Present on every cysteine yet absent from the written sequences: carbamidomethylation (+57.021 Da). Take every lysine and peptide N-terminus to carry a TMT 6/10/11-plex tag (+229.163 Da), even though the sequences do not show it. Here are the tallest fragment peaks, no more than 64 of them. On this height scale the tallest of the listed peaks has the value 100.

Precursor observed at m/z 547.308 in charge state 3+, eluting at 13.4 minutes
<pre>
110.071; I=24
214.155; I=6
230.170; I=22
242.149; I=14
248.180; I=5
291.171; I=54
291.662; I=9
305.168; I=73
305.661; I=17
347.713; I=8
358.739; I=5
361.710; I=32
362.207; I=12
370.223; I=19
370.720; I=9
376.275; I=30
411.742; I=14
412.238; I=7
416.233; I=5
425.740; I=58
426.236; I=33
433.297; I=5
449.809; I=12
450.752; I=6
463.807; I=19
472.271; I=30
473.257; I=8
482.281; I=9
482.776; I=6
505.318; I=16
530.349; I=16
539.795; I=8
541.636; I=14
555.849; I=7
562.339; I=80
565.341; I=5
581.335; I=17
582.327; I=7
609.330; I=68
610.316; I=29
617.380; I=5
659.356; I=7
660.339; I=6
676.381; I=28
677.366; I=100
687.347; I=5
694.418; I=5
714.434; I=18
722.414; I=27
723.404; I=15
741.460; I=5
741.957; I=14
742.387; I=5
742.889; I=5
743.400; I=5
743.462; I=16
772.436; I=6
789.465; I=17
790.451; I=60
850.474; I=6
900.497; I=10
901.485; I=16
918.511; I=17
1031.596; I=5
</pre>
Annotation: 376.28 = y1, 505.32 = y2, 562.34 = y3, 677.37 = y4, 790.45 = y5, 918.51 = y6, 1031.60 = y7, 472.27 = b3, 609.33 = b4, 305.17 = b4++, 722.41 = b5, 361.71 = b5++, 850.47 = b6, 425.74 = b6++, 482.28 = b7++, 539.80 = b8++, 659.36 = y4-H2O, 660.34 = y4-NH3, 772.44 = y5-H2O, 900.50 = y6-H2O, 901.49 = y6-NH3, 450.75 = y6-H2O++, 581.34 = a4, 694.42 = a5, 541.64 = precursor-NH3+++, 214.16 = internal LQ-CO, 242.15 = internal LQ, 110.07 = imm. H, 230.17 = whole tag
Best hit: ANGHLQLN[+0.9840]GEK [99%]
Molecular formula: C65[13C]8H120N18[15N]2O22 | Theoretical neutral mass: 1638.9095 Da | Intensity explained: 63% | Bonds covered: 8 of 10 | Protein match: leucine--tRNA ligase (CTHT_0015400, G0S1Z5) | Neutral mass: 1638.902 Da

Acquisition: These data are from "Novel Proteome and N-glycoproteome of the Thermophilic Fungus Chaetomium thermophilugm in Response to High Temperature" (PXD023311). Taxon: Thermochaetoides thermophila. Sample details: strain: CGMCC 3.17990; material: mycelium; medium: CCM medium; time: 3 days growth; temperature: 30, 50 and 55 °C mixed in one TMT set; fraction: 13. Cleaved with trypsin. Mass spectrometer Q Exactive Plus, fragmentation HCD.